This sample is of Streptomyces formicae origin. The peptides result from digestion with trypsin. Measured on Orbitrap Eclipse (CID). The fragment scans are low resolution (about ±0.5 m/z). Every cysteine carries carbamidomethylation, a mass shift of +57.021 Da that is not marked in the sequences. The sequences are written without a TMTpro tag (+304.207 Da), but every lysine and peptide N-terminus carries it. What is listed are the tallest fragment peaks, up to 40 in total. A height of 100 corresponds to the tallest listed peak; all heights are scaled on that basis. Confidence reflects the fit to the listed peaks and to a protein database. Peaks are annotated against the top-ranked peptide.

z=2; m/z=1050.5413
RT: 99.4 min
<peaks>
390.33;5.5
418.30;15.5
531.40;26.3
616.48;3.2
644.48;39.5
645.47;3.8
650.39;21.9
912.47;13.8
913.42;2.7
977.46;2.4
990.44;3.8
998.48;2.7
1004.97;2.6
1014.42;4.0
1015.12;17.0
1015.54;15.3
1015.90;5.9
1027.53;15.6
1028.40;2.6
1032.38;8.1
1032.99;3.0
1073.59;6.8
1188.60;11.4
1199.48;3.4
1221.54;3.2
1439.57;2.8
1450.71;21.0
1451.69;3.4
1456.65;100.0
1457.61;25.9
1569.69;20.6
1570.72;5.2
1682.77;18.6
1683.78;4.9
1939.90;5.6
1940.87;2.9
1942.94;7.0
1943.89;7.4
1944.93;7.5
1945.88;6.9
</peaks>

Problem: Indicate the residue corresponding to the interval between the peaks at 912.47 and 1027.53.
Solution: The gap comes to 115.06. The residue that fits is aspartate (D), residue mass 115.03.

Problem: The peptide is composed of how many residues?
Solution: It has 15 residues.

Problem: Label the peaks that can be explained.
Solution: 650.39 -> y5 | 912.47 -> y7 +FD | 1027.53 -> y8 +D | 1199.48 -> y10 +GD | 1456.65 -> y12 +PC | 1569.69 -> y13 +L | 1682.77 -> y14 +L | 418.30 -> b1 +L | 531.40 -> b2 +L | 644.48 -> b3 +L | 1073.59 -> b7 | 1188.60 -> b8 +D | 1450.71 -> b10 +FD | 1439.57 -> y12-NH3 | 390.33 -> a1 | 616.48 -> a3 | 645.47 -> b3 13C | 913.42 -> y7 13C | 1028.40 -> y8 13C | 1451.69 -> b10 13C | 1457.61 -> y12 13C | 1570.72 -> y13 13C | 1683.78 -> y14 13C

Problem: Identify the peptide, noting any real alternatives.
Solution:
1. LLLPCGDDFDQFLSR 0.99